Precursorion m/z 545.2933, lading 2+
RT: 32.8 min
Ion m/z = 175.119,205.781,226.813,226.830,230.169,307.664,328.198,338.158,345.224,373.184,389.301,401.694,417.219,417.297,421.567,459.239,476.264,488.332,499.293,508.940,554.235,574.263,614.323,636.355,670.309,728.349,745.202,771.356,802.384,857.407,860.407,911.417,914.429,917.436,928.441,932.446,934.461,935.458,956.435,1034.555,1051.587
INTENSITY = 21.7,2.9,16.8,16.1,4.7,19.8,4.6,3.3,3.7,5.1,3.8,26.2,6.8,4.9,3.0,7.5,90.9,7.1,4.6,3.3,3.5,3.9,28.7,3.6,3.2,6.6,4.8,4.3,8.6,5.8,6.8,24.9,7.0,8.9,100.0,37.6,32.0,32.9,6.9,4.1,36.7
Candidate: (tmtpro)-GHDMGLR
ID confidence: 99%
Modifications: a TMTpro tag on the N-terminus
Monoisotopic mass: 1088.5722 Da
Mass error: -0.1 ppm
Intensity explained: 34%
Cleavages seen: 6 of 6
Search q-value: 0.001
Stretches of unproven order: none
Fragment assignments: y(1) (175.119), y(3)-NH3 (328.198), y(3) (345.224), b(4)(2+) (373.184), b(5)(2+) (401.694), y(4)-NH3 (459.239), y(4) (476.264), b(2) (499.293), y(5)-NH3 (574.263), b(3) (614.323), y(6) (728.349), b(5) (802.384)

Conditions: The sample was digested using trypsin. The experiment used Orbitrap Fusion Lumos as its mass spectrometer.